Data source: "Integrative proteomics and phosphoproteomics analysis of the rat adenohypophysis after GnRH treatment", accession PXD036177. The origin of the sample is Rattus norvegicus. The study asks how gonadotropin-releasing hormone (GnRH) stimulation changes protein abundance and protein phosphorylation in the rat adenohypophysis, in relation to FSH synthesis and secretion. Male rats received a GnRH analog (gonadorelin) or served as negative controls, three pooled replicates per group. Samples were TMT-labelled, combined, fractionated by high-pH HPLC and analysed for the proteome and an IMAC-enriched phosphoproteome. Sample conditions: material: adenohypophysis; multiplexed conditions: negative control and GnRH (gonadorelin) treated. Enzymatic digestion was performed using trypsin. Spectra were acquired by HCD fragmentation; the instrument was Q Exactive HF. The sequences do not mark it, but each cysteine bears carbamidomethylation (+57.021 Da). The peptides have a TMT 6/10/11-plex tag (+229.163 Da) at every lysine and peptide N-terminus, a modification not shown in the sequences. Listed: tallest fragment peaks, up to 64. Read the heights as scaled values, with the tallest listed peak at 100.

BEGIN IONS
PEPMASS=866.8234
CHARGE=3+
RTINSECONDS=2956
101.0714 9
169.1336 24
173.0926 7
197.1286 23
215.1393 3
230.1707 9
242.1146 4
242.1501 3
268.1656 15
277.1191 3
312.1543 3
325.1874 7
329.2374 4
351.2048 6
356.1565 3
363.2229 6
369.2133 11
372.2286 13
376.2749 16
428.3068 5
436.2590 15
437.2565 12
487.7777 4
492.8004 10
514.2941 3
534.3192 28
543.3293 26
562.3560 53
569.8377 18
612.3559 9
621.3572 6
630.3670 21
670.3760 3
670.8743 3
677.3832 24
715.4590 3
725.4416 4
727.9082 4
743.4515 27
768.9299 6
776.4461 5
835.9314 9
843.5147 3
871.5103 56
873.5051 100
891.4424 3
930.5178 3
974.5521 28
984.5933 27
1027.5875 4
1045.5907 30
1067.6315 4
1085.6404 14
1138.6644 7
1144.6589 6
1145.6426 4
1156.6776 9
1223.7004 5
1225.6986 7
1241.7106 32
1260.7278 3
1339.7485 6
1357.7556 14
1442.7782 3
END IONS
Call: VVDSLQLTASNPVATPVDWK (99%)
Theoretical neutral mass: 2597.4470 Da; Precursor mass error: +0.5 ppm; Intensity explained: 82%; Bond coverage: 18 of 19; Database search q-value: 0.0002; Protein's organism: Rattus norvegicus; Observed mass: 2597.448 Da; Order taken from the database: S10-N11
Annotated peaks: 376.2749 = y1 +K, 562.3560 = y2 +W, 677.3832 = y3 +D, 776.4461 = y4 +V, 873.5051 = y5 +P, 437.2565 = y5++, 974.5521 = y6 +T, 487.7777 = y6++, 1045.5907 = y7 +A, 1144.6589 = y8 +V, 1241.7106 = y9 +P, 621.3572 = y9++, 1442.7782 = y11 +SN, 329.2374 = b1 +V, 428.3068 = b2 +V, 543.3293 = b3 +D, 630.3670 = b4 +S, 743.4515 = b5 +L, 871.5103 = b6 +Q, 984.5933 = b7 +L, 1085.6404 = b8 +T, 1156.6776 = b9 +A, 1357.7556 = b11 +SN, 1027.5875 = y7-H2O, 514.2941 = y7-H2O++, 1223.7004 = y9-H2O, 612.3559 = b4-H2O, 725.4416 = b5-H2O, 1067.6315 = b8-H2O, 1138.6644 = b9-H2O, 1225.6986 = b10-H2O, 1339.7485 = b11-H2O, 715.4590 = a5, 843.5147 = a6, 169.1336 = int PV-CO, 173.0926 = int TA, 197.1286 = int PV, 215.1393 = int LT, 242.1501 = int LQ, 268.1656 = int PVA, 312.1543 = int PVD, 369.2133 = int PVAT, 101.0714 = immonium Q, 230.1707 = tag ion